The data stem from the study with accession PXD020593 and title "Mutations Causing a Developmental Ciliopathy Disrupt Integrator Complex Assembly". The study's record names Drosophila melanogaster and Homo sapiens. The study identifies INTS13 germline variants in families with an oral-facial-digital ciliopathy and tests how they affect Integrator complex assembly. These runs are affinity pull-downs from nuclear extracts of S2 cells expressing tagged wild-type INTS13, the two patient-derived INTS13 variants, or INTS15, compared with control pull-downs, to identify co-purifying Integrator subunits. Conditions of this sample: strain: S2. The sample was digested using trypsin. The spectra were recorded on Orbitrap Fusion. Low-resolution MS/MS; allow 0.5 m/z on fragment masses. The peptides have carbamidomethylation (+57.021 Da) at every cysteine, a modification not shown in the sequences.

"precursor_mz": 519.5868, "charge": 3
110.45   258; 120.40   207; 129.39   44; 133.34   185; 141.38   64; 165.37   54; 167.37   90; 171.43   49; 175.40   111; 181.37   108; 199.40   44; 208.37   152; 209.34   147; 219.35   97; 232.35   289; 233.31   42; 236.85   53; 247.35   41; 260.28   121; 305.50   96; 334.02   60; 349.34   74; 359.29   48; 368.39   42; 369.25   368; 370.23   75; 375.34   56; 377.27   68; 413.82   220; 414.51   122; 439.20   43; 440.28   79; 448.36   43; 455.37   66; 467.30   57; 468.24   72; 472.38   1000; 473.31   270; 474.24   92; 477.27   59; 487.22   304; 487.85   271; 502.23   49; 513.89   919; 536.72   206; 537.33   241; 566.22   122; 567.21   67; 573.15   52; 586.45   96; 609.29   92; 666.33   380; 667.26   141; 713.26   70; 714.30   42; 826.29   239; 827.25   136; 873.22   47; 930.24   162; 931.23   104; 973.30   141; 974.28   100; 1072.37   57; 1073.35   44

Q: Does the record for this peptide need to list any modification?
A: None.

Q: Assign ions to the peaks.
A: y3 +SLR at 375.34 | y4 +P at 472.38 | y4^2 at 236.85 | y5 +H at 609.29 | y7 +CG at 826.29 | y7^2 at 413.82 | y8 +F at 973.30 | y8^2 at 487.22 | y9 +V at 1072.37 | y9^2 at 536.72 | y10^2 +V at 586.45 | b4-H2O at 467.30 | b4-NH3 at 468.24 | b5-H2O at 566.22 | b6-H2O at 713.26 | y6 or y11^2 at 666.33 | precursor-H2O^3 at 513.89 | y4+i at 473.31 | b6-H2O+i at 714.30 | y7+i at 827.25 | y8+i at 974.28 | y9+i at 1073.35

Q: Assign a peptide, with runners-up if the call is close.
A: QPCVVFCGHPSLR - 99%

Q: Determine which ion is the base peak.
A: m/z: 472.38 | Ion: y4 | Description: the last 4 residues (PSLR), charge 1+

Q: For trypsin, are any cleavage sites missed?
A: None.

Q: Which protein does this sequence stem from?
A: Integrator complex subunit 9 (IntS9, Q95TS5, Drosophila melanogaster), residues 389 to 401.

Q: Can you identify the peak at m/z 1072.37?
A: Assignment for m/z 1072.37: y9, i.e. the last 9 residues (VFCGHPSLR), charge 1+.